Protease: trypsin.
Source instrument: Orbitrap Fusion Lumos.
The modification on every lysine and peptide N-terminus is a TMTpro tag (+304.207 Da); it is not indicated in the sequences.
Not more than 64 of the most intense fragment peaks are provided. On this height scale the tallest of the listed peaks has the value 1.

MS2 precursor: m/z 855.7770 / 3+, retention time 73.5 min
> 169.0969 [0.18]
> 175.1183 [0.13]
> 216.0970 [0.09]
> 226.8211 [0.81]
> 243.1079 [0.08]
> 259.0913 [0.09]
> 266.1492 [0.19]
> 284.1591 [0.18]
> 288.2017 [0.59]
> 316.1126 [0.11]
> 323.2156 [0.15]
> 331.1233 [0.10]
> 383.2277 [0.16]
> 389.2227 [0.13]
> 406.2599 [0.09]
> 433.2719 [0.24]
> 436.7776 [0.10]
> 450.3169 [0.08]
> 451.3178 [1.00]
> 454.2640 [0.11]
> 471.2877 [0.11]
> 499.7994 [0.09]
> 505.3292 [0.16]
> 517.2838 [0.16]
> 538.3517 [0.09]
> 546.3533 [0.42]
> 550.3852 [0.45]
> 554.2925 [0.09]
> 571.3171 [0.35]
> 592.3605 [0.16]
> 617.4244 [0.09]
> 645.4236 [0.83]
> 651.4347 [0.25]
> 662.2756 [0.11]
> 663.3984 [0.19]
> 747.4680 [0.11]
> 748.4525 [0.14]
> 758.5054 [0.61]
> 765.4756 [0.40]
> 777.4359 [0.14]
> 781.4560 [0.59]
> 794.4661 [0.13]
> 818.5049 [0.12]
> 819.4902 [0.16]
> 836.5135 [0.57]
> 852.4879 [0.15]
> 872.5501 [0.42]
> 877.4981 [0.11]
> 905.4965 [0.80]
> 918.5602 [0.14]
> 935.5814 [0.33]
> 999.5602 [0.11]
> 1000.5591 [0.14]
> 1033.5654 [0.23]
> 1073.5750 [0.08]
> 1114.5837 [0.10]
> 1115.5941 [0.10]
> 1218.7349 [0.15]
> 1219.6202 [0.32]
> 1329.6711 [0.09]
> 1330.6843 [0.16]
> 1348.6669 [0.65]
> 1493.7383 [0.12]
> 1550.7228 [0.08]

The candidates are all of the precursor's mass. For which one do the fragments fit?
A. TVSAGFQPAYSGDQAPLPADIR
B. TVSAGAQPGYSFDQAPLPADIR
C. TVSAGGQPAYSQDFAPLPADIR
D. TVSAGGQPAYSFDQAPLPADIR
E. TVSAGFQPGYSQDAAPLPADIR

TVSAGGQPAYSQDFAPLPADIR (C).

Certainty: 0.99
Peak labels:
y1 +R 175.1183
y2 +I 288.2017
y5 +PAD 571.3171
y7 +PL 781.4560
y8 +A 852.4879
y9 +F 999.5602
y10 +D 1114.5837
y12 +SQ 1329.6711
b1 +T 406.2599
b2 +V 505.3292
b3 +S 592.3605
b4 +A 663.3984
b6 +GG 777.4359
b7 +Q 905.4965
b9 +PA 1073.5750
y5-NH3 554.2925
b10-NH3 1219.6202
a7 877.4981
internal SAG 216.0970
internal GGQ 243.1079
internal SQD 331.1233
internal PAYSQD 662.2756
y9 M+1 1000.5591
y10 M+1 1115.5941